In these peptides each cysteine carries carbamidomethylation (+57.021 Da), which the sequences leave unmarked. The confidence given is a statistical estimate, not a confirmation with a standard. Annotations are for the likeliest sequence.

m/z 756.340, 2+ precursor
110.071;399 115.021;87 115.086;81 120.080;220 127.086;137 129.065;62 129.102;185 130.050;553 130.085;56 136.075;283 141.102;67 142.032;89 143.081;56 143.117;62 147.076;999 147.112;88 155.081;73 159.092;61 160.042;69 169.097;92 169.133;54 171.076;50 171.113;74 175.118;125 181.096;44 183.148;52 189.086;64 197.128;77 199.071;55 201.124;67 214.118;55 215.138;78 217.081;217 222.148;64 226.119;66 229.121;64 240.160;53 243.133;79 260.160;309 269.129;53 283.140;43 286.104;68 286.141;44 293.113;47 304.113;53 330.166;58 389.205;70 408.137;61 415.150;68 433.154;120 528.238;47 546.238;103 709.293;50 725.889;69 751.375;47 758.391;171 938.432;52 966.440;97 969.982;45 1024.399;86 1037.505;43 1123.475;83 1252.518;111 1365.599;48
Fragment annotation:
mz,ion
129.065,y(1)-H2O
130.050,y(1)-NH3
136.075,imm(Y)
143.117,internal-AV-CO
147.076,y(1)
171.113,internal-AV
189.086,a(2)
199.071,b(2)-H2O
217.081,b(2)
243.133,y(2)-NH3
260.160,y(2)
286.104,b(3)-H2O
286.141,internal-DAV
293.113,internal-YE
304.113,b(3)
330.166,internal-SEI
389.205,y(3)
408.137,internal-YED
433.154,b(4)
546.238,b(5)
966.440,y(8)
1024.399,b(9)
1123.475,b(10)
1252.518,b(11)
1365.599,b(12)
Proposed peptides:
- TDSEIYEDAVELQ: 0.99
Modifications: none; Molecular formula: C64H98N14O28; Explained intensity: 54%; Protein match: Protein polybromo-1 (PBRM1, Q86U86); Protein positions: 857-869; Protein's organism: Homo sapiens; Cleavage: one end was not made by the enzyme

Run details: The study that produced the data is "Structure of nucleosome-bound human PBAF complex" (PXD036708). The sample analysed here came from Homo sapiens. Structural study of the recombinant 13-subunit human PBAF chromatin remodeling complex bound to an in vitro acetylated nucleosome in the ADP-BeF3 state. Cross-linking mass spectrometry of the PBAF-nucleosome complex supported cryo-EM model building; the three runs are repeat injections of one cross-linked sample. Recorded for this sample: strain: Expi293F; material: purified recombinant PBAF complex bound to acetylated nucleosome; treatment: DSS cross-linking with ADP-BeF3. Digestion: trypsin. Mass spectrometer: Q Exactive. Fragmentation method: HCD.